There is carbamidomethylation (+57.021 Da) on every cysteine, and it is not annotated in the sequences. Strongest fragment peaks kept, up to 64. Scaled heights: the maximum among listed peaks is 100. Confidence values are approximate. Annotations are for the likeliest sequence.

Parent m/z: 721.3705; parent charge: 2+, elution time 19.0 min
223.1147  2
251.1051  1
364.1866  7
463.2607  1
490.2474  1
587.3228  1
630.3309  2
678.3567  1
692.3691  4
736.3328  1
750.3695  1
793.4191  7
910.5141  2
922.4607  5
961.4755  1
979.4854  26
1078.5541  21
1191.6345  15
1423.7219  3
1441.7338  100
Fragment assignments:
692.3691	y5+
793.4191	y6+ +T
922.4607	y7+ +E
979.4854	y8+ +G
490.2474	y8++
1078.5541	y9+ +V
1191.6345	y10+ +L
251.1051	b2+ +SY
364.1866	b3+ +L
463.2607	b4+ +V
750.3695	b7+ +GET
961.4755	y8-H2O+
587.3228	y10-H2O++
1441.7338	parent+
Peptide matches:
1. SYLVGETYERPK	99%
Formula: C65H100N16O21
Mass error: +1.1 ppm
Backbone bonds with an ion: 6 of 11
Measured neutral mass: 1440.726 Da
Residues whose order the peaks leave open: S1-Y2, Y8-K12

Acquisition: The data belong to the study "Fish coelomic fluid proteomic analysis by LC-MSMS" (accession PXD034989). Conditions of this sample: organism: Oncorhynchus mykiss. Proteins were proteolysed with trypsin. Instrument for these spectra: timsTOF Pro.